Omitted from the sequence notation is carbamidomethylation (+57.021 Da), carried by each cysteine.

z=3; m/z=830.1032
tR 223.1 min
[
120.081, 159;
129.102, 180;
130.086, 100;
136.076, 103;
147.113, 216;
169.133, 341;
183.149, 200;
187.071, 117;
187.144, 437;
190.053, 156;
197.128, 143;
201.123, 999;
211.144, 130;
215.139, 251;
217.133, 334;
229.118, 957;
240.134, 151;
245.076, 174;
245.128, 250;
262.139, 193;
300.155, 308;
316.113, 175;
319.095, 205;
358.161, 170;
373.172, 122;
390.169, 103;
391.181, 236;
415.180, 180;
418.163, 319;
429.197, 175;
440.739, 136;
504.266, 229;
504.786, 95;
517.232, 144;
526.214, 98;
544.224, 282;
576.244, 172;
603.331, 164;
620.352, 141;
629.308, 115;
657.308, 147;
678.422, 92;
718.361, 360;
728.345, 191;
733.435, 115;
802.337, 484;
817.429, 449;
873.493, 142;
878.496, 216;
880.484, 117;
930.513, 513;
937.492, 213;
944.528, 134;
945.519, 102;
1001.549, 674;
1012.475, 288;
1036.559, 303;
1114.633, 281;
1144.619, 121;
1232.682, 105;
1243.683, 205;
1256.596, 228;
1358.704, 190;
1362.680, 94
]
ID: no confident match
Measured neutral mass: 2487.288 Da

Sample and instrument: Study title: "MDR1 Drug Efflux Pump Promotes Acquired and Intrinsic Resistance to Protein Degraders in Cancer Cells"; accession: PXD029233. The analysed material came from Homo sapiens. Sample conditions: strain: SUM159; material: cancer cells; resistance: MZ1-resistant; extract: total proteome. For digestion, trypsin was used. Fragmentation was done with HCD.